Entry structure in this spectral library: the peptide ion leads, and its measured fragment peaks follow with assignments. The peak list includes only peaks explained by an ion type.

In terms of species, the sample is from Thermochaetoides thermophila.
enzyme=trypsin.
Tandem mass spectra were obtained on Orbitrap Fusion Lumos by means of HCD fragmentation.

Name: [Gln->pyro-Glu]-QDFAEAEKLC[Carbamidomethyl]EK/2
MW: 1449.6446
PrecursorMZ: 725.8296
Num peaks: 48
191.118 4 int(FA-CO)
201.087 30 int(AE)
219.113 5 int(FA)
227.066 3 b2
258.145 14 y2-H2O
262.085 2 int(C[Carbamidomethyl]E-CO)
272.124 6 int(AEA)
274.122 3 int(LC[Carbamidomethyl])
276.155 12 y2
290.080 7 int(C[Carbamidomethyl]E)
329.182 3 int(AEK)
330.130 3 int(EAE)
346.140 26 a3
348.155 9 int(FAE)
374.135 91 b3
403.165 4 int(LC[Carbamidomethyl]E)
417.177 16 a4
419.159 3 y3-NH3
436.186 42 y3
439.226 13 y7^2
442.265 4 int(AEKL)
445.172 57 b4
494.742 15 y8-H2O^2
503.747 16 y8^2
531.259 7 y4-H2O
539.266 26 y9^2
546.220 3 a5
549.270 37 y4
574.214 27 b5
603.795 3 y10-H2O^2
612.800 23 y10^2
645.251 10 b6
659.357 3 y5-H2O
677.365 41 y5
716.824 11 prec-H2O^2
774.293 4 b7
788.397 9 y6-H2O
806.407 45 y6
859.433 7 y7-H2O
877.444 100 y7
988.475 19 y8-H2O
997.463 7 b9-H2O
1006.486 55 y8
1015.472 13 b9
1059.513 3 y9-H2O
1077.523 19 y9
1175.502 7 b10
1304.543 5 b11
Probability: 0.99

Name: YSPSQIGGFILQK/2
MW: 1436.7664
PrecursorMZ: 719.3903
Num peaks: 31
185.092 15 int(SP)
216.098 5 int(SQ)
223.108 24 a2
242.150 6 int(QI)
251.102 11 b2
257.161 9 y2-H2O
258.144 13 y2-NH3
262.118 3 int(GGF)
275.171 16 y2
295.140 25 int(PSQ-H2O)
313.150 36 int(PSQ)
375.202 12 int(IGGF)
388.255 21 y3
426.234 15 int(PSQI)
501.338 9 y4
545.235 3 b5-H2O
585.336 4 y11-H2O^2
585.828 9 y11-NH3^2
594.342 62 y11^2
637.858 8 y12^2
648.407 4 y5
658.322 4 b6-H2O
676.329 3 b6
705.428 11 y6
762.449 100 y7
875.533 57 y8
986.565 13 y9-NH3
1003.590 18 y9
1073.596 3 y10-NH3
1090.623 44 y10
1187.674 30 y11
Probability: 0.99

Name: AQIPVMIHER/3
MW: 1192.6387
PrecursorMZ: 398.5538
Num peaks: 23
183.076 29 b2-NH3
183.149 5 int(IP-CO)
197.128 38 int(PV)
200.103 60 b2
211.144 4 int(IP)
221.114 4 y3^2
277.655 3 y4^2
294.494 7 y7^3
304.162 7 y2
328.169 11 int(PVM)
343.176 5 y5^2
382.191 4 int(MIH)
392.710 5 y6^2
424.193 7 y3-NH3
441.221 16 y3
441.237 20 y7^2
511.233 2 int(MIHE)
554.304 39 y4
668.317 6 y5-NH3
685.344 100 y5
767.387 2 y6-NH3
784.412 39 y6
881.465 18 y7
Probability: 0.99